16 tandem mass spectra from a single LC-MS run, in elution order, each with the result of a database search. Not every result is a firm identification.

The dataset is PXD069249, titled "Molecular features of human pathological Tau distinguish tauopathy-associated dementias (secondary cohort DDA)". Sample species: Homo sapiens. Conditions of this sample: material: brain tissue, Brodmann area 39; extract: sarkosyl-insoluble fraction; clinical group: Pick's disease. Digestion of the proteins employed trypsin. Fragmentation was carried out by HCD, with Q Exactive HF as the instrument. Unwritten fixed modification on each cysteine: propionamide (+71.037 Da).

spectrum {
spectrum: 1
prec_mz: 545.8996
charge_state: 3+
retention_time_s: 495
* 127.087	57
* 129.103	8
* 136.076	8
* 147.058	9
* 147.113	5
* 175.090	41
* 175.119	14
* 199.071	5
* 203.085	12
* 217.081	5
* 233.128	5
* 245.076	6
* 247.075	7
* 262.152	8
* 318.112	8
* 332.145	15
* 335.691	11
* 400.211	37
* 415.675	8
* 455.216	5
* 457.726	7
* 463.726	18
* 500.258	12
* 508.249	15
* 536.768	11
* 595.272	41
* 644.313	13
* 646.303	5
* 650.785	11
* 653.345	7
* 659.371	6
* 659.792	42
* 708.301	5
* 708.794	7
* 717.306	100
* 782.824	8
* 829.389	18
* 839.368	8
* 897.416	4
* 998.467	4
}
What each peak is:
m/z 175.09: a2+
m/z 175.12: y1+
m/z 199.07: internal TD-H2O
m/z 203.09: b2+
m/z 217.08: internal TD
m/z 245.08: internal DE
m/z 247.08: internal MD
m/z 318.11: b3+
m/z 335.69: y6++
m/z 400.21: y7++
m/z 457.73: y8++
m/z 508.25: y9++
m/z 595.27: y10++
m/z 650.79: y11-H2O++
m/z 653.35: y6-NH3+
m/z 659.79: y11++
m/z 708.30: y12-H2O++
m/z 708.79: y12-NH3++
m/z 717.31: y12++
m/z 782.82: y13++
m/z 897.42: y8-NH3+
m/z 998.47: y9-NH3+
Best match: AMDECTDEGGRPQR - very strong

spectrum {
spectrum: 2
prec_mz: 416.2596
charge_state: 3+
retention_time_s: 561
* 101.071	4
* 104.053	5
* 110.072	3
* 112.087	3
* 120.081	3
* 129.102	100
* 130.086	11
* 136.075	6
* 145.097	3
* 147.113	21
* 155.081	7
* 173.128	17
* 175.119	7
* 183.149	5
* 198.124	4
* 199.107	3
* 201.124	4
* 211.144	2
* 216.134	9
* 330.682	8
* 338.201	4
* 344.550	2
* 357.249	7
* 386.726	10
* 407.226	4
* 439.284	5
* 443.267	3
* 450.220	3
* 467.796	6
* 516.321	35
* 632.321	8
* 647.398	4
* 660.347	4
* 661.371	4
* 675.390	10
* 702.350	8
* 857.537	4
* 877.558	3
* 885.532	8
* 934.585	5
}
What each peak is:
m/z 112.09: imm(R-NH3)
m/z 129.10: y1-H2O+
m/z 130.09: y1-NH3+
m/z 147.11: y1+
m/z 198.12: b2-H2O+
m/z 199.11: b2-NH3+
m/z 216.13: b2+
m/z 344.55: y10+++
m/z 357.25: y3+
m/z 439.28: y8++
m/z 467.80: y9++
m/z 516.32: y10++
m/z 877.56: y8+
m/z 934.59: y9+
Best match: SKPGPARPVPLK - strong

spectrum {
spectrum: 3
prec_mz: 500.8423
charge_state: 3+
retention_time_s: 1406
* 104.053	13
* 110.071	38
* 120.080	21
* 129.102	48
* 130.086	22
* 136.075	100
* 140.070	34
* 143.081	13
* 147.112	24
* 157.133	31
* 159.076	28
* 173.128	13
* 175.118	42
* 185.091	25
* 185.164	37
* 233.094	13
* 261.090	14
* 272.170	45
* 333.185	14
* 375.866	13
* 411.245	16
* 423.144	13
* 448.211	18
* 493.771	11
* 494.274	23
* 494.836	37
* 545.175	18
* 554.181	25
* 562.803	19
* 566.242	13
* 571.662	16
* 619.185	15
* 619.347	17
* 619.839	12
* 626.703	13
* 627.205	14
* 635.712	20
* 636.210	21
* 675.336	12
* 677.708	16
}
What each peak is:
m/z 104.05: imm(M)
m/z 129.10: y1-H2O+
m/z 130.09: y1-NH3+
m/z 136.08: imm(Y)
m/z 147.11: y1+
m/z 494.84: prec-H2O+++
m/z 545.18: y9-H2O++
m/z 554.18: y9++
m/z 566.24: y4+
m/z 626.70: y10-H2O++
m/z 627.21: y10-NH3++
m/z 635.71: y10++
m/z 636.21: y10++ isotope
Best match: ETYGEMADCCAK plus a calcium ion in place of two protons (+37.947 Da), site not determined - weak

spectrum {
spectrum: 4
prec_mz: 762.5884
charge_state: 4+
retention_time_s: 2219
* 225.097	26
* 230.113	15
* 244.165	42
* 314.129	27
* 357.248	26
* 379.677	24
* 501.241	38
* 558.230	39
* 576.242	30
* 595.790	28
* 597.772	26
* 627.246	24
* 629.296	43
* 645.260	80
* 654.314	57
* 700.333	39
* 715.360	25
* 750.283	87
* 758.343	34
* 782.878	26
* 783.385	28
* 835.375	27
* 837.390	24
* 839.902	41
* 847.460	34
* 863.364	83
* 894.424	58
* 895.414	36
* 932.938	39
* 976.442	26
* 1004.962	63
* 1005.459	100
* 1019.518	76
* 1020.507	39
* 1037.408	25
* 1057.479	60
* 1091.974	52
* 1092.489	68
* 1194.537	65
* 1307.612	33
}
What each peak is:
m/z 225.10: b2+
m/z 501.24: y4+
m/z 558.23: b5-H2O+
m/z 576.24: b5+
m/z 597.77: y11++
m/z 629.30: y6+
m/z 654.31: y12++
m/z 700.33: y7+
m/z 750.28: b6+
m/z 782.88: y15++
m/z 783.39: y15++ isotope
m/z 835.38: a7+
m/z 837.39: y8+
m/z 839.90: y16++
m/z 863.36: b7+
m/z 894.42: y9+
m/z 895.41: y17-H2O++
m/z 932.94: y18++
m/z 976.44: y19++
m/z 1004.96: y20++
m/z 1005.46: y20++ isotope
m/z 1037.41: b8+
m/z 1057.48: y10+
m/z 1091.97: y21++
m/z 1194.54: y11+
m/z 1307.61: y12+
Best match: HSSYTCICGSGENSAVLHYGHAGAPNDR picked at isotope +2 - very strong

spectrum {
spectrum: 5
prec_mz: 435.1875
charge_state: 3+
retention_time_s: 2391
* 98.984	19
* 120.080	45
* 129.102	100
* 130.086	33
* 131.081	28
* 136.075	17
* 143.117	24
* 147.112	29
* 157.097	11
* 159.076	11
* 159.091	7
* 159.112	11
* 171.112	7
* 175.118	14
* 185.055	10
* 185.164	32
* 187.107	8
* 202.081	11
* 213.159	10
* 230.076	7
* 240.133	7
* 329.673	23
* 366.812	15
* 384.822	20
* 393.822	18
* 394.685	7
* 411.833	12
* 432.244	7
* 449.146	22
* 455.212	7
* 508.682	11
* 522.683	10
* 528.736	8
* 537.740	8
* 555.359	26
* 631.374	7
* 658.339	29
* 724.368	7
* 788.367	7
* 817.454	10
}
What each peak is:
m/z 120.08: imm(F)
m/z 129.10: y1-H2O+
m/z 130.09: y1-NH3+
m/z 147.11: y1+
m/z 202.08: a2+
m/z 230.08: b2+
m/z 528.74: y10-H2O++
m/z 537.74: y10++
Best match: DNAGAATEEFIK with a calcium ion in place of two protons (+37.947 Da); the site is not settled - weak

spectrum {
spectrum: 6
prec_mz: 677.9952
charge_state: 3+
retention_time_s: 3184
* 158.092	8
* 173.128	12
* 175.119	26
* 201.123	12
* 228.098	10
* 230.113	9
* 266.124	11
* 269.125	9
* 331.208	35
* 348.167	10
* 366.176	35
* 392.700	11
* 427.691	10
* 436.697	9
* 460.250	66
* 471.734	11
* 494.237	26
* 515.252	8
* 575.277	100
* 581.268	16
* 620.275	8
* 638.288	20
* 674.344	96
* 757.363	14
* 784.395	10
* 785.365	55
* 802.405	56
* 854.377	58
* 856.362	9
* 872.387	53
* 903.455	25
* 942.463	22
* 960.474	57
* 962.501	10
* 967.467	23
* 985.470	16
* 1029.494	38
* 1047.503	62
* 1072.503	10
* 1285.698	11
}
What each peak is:
m/z 158.09: y1-NH3+
m/z 175.12: y1+
m/z 201.12: a2+
m/z 230.11: internal TQ
m/z 266.12: internal HQ
m/z 331.21: y3+
m/z 348.17: b3-H2O+
m/z 366.18: b3+
m/z 392.70: y7-H2O++
m/z 427.69: b8-H2O++
m/z 436.70: b8++
m/z 460.25: y4+
m/z 471.73: y9-H2O++
m/z 494.24: b4+
m/z 515.25: y10-H2O++
m/z 575.28: y5+
m/z 581.27: b5+
m/z 620.28: b6-H2O+
m/z 638.29: b6+
m/z 674.34: y6+
m/z 784.40: y7-H2O+
m/z 802.41: y7+
m/z 854.38: b8-H2O+
m/z 872.39: b8+
m/z 903.46: y8+
m/z 942.46: y9-H2O+
m/z 960.47: y9+
m/z 967.47: b9-H2O+
m/z 985.47: b9+
m/z 1029.49: y10-H2O+
m/z 1047.50: y10+
m/z 1072.50: b10+
Best match: N(deam)LHQSGFSLSGTQVDEGVR - very strong

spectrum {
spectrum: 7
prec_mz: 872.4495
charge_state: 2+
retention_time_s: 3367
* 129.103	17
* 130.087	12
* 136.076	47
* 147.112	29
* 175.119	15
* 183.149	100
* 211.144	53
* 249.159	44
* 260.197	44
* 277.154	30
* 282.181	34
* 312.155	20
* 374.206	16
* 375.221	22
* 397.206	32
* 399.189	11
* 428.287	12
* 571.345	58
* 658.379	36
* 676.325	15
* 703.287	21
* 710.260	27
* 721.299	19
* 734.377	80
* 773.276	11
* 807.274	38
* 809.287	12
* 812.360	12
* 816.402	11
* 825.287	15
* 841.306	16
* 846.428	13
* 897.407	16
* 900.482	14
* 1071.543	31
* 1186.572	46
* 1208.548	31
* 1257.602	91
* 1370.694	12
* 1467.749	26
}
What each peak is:
m/z 129.10: y1-H2O+
m/z 130.09: y1-NH3+
m/z 136.08: imm(Y)
m/z 147.11: y1+
m/z 183.15: internal PI-CO
m/z 211.14: internal PI
m/z 249.16: a2+
m/z 260.20: y2+
m/z 277.15: b2+
m/z 282.18: internal PIA
m/z 312.16: internal PVD
m/z 374.21: b3+
m/z 375.22: y3+
m/z 397.21: internal PIAN(deam)
m/z 399.19: internal SPVD
m/z 571.35: y5+
m/z 658.38: y6+
m/z 734.38: y14++
m/z 900.48: y8+
m/z 1071.54: y10+
m/z 1186.57: y11+
m/z 1257.60: y12+
m/z 1370.69: y13+
m/z 1467.75: y14+
Best match: LYPIAN(deam)GNNQSPVDIK - very strong

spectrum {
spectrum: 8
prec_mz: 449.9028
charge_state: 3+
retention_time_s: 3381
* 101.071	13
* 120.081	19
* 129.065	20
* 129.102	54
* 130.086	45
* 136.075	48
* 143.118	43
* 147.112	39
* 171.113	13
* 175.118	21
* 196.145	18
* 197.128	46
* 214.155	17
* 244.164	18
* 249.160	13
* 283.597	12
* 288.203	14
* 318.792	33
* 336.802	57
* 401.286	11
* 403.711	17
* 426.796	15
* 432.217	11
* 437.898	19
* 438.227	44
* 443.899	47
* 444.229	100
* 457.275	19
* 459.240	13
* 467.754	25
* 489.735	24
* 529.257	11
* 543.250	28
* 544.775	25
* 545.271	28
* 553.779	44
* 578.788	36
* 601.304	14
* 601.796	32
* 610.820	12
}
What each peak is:
m/z 101.07: a1+
m/z 129.10: y1-H2O+
m/z 130.09: y1-NH3+
m/z 147.11: y1+
m/z 214.16: a2+
m/z 443.90: prec-H2O+++
m/z 444.23: prec-NH3+++
m/z 457.28: y5+
m/z 544.78: y11-H2O++
m/z 545.27: y11-NH3++
m/z 553.78: y11++
Best match: QIGDNLIVPGGVK plus a calcium ion in place of two protons (+37.947 Da), site not determined - weak

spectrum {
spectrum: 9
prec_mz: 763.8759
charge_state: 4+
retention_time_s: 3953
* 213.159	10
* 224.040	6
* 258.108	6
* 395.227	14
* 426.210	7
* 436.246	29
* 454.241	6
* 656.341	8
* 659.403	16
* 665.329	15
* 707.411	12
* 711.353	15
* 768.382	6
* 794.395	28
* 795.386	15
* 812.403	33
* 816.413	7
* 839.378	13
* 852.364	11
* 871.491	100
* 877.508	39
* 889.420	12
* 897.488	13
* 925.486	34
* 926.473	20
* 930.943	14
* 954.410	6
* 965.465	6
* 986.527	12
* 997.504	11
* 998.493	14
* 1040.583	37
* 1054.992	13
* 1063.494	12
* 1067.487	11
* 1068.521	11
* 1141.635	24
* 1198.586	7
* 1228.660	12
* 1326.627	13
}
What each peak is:
m/z 426.21: b4+
m/z 436.25: y8++
m/z 454.24: b8-H2O++
m/z 659.40: y6+
m/z 711.35: b6+
m/z 794.40: b7-H2O+
m/z 795.39: b7-NH3+
m/z 812.40: b7+
m/z 839.38: b14++
m/z 871.49: y8+
m/z 897.49: a8+
m/z 925.49: b8+
m/z 930.94: b16-NH3++
m/z 965.47: y25+++
m/z 1054.99: y18-NH3++
m/z 1063.49: y18++
Best match: RPGDVWTLPDQCHTVTCQPDGQTLLK picked at isotope +2 - strong

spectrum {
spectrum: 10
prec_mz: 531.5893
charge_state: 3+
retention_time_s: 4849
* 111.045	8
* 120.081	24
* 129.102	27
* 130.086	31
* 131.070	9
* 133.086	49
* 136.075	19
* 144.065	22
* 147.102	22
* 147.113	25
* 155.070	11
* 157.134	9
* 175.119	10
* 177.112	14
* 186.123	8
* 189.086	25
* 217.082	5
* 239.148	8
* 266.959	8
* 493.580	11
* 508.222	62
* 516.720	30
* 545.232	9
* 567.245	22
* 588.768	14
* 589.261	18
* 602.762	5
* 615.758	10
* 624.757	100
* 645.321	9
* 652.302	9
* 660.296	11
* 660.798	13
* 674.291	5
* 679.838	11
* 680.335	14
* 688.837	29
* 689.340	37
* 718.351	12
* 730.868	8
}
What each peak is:
m/z 120.08: imm(F)
m/z 129.10: y1-H2O+
m/z 130.09: y1-NH3+
m/z 136.08: imm(Y)
m/z 147.11: y1+
m/z 189.09: a2+
m/z 217.08: b2+
m/z 645.32: y11++
m/z 652.30: y6+
m/z 679.84: y12-H2O++
m/z 680.34: y12-NH3++
m/z 688.84: y12++
m/z 689.34: y12++ isotope
Best match: DTSYLFITGPDVVK plus a calcium ion in place of two protons (+37.947 Da), site not determined - weak

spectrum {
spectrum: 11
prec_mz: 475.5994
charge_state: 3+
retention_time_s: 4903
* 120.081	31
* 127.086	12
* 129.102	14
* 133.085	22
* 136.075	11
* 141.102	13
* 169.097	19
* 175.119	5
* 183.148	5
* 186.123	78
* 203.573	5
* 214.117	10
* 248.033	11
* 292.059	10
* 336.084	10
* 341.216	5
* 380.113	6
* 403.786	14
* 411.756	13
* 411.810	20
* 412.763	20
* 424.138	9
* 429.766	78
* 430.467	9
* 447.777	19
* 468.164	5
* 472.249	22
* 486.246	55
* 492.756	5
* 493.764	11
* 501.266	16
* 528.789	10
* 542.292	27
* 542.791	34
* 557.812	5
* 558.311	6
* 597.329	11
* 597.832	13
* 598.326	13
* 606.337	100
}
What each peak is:
m/z 129.10: y1-H2O+
m/z 186.12: a2+
m/z 214.12: b2+
m/z 341.22: y3+
m/z 492.76: y9-NH3++
m/z 501.27: y9++
m/z 557.81: y10++
m/z 558.31: y10++ isotope
m/z 597.33: y11-H2O++
m/z 597.83: y11-H2O++ isotope
m/z 606.34: y11++
Best match: NVPLPVIAELPPK plus a calcium ion in place of two protons (+37.947 Da), site not determined - very weak

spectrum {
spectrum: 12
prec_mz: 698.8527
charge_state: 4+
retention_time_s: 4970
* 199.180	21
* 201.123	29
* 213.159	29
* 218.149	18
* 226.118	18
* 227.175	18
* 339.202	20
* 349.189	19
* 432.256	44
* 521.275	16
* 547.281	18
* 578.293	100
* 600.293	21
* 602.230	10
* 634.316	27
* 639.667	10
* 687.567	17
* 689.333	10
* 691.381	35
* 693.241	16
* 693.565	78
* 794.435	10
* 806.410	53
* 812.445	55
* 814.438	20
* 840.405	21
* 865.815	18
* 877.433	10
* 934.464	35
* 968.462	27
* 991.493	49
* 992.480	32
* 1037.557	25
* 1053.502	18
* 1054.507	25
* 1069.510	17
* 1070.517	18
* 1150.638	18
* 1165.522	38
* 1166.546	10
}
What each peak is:
m/z 201.12: y2-NH3+
m/z 213.16: b2+
m/z 218.15: y2+
m/z 226.12: internal PGA
m/z 339.20: internal LPGA
m/z 349.19: y3+
m/z 521.28: y5+
m/z 578.29: y6+
m/z 691.38: y7+
m/z 794.44: b7-H2O+
m/z 806.41: y8+
m/z 812.45: b7+
m/z 877.43: y9+
m/z 934.46: y10+
m/z 991.49: y11+
m/z 1037.56: b10+
m/z 1150.64: b11+
m/z 1165.52: y12+
Best match: VLEDNKLPGAICSLTCGGADIGTAMAK picked at isotope +2 - very strong

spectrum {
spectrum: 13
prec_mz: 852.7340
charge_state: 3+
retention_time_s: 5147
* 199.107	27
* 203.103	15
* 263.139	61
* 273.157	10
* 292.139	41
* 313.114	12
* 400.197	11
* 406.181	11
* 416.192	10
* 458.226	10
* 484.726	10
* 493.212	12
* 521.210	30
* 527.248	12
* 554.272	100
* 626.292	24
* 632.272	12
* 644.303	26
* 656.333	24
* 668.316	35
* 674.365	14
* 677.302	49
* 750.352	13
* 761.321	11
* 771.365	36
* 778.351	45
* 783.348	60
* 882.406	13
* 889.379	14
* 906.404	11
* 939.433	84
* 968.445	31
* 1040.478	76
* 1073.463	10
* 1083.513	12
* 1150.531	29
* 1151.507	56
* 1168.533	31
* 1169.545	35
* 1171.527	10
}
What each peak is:
m/z 199.11: internal TP
m/z 203.10: b2+
m/z 263.14: y2+
m/z 292.14: internal PGH
m/z 400.20: y3+
m/z 406.18: internal NPGH
m/z 458.23: b5+
m/z 554.27: y5+
m/z 626.29: b6-H2O+
m/z 644.30: b6+
m/z 668.32: y6+
m/z 783.35: y7+
m/z 882.41: y8+
m/z 939.43: y9+
m/z 1040.48: y10+
m/z 1083.51: b10-H2O+
m/z 1150.53: y11-H2O+
m/z 1151.51: y11-NH3+
m/z 1168.53: y11+
m/z 1169.55: y11+ isotope
Best match: TTPTGWTLDQCIQTGVDNPGHPF - very strong

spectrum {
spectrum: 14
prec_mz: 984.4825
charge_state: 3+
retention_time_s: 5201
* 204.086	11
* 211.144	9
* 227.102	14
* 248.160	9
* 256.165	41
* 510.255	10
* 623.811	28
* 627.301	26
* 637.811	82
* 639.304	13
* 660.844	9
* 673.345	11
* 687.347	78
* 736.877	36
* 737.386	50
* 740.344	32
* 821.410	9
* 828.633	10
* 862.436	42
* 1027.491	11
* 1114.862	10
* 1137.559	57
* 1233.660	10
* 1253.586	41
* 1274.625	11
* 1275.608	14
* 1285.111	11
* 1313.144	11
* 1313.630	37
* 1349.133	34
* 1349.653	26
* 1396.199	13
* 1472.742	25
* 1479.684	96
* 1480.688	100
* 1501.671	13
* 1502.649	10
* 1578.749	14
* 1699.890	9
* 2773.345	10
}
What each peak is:
m/z 227.10: internal PE
m/z 256.17: b3+
m/z 510.26: y4+
m/z 627.30: y11++
m/z 637.81: b13++
m/z 639.30: y5+
m/z 687.35: b14++
m/z 736.88: b15++
m/z 740.34: y6+
m/z 1027.49: y9+
m/z 1137.56: b12+
m/z 1253.59: y11+
m/z 1274.63: b13+
m/z 1275.61: y23-H2O++
m/z 1472.74: b15+
m/z 1479.68: y13+
m/z 1480.69: y13+ isotope
m/z 1578.75: y14+
Best match: AALAGGTTMIIDHVVPEPESSLTEAYEK and a sodium ion in place of a proton (+21.982 Da), position not fixed by the fragments - weak

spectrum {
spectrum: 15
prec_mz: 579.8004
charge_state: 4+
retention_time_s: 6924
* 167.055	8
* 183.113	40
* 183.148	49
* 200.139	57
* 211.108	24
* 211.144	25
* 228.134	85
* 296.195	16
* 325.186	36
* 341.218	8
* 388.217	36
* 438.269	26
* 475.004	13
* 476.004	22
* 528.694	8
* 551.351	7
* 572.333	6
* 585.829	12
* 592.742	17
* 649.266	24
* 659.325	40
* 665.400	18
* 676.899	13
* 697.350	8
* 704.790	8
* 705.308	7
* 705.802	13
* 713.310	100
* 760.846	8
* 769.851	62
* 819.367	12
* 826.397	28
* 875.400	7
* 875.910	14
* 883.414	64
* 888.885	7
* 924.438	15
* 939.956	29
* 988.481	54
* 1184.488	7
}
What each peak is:
m/z 183.15: internal LP-CO
m/z 200.14: a2+
m/z 211.11: b2-NH3+
m/z 211.14: internal LP
m/z 228.13: b2+
m/z 325.19: internal NLP
m/z 341.22: b3+
m/z 388.22: y4+
m/z 438.27: b4+
m/z 551.35: b5+
m/z 592.74: y10++
m/z 665.40: b6+
m/z 704.79: y13-NH3++
m/z 713.31: y13++
m/z 760.85: y14-H2O++
m/z 769.85: y14++
m/z 826.40: y15++
m/z 883.41: y16++
m/z 939.96: y17++
m/z 988.48: y18++
m/z 1184.49: y10+
Best match: LNLPINIIGLAPLCENMPSGK plus a calcium ion in place of two protons (+37.947 Da), site not determined - weak

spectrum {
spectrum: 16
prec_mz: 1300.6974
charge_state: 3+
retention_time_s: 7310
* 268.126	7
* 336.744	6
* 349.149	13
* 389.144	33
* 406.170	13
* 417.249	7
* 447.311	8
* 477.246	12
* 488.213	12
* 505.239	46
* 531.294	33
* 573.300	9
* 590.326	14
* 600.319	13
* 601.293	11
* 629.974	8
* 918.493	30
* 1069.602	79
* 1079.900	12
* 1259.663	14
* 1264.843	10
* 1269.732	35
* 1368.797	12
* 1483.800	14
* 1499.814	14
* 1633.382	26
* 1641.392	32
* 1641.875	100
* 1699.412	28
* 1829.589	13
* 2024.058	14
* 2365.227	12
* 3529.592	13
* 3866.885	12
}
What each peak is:
m/z 349.15: b3+
m/z 389.14: b4-NH3+
m/z 406.17: b4+
m/z 417.25: internal FGVI
m/z 477.25: a5+
m/z 488.21: b5-NH3+
m/z 505.24: b5+
m/z 531.29: y5+
m/z 600.32: b6-H2O+
m/z 601.29: b6-NH3+
m/z 1069.60: y10+
m/z 1269.73: y12+
m/z 1368.80: y13+
m/z 1483.80: y14+
m/z 1633.38: y31-NH3++
m/z 1641.88: y31++
m/z 2024.06: y19+
m/z 2365.23: y22+
Best match: NSFGVIPSTPLAIHTPLMPN(deam)QSIDVSLPLNTLGPVMK - moderate; NSFGVIPSTPLAIHTPLMPNQ(deam)SIDVSLPLNTLGPVMK - very weak
Too few site-determining ions to place the modification firmly.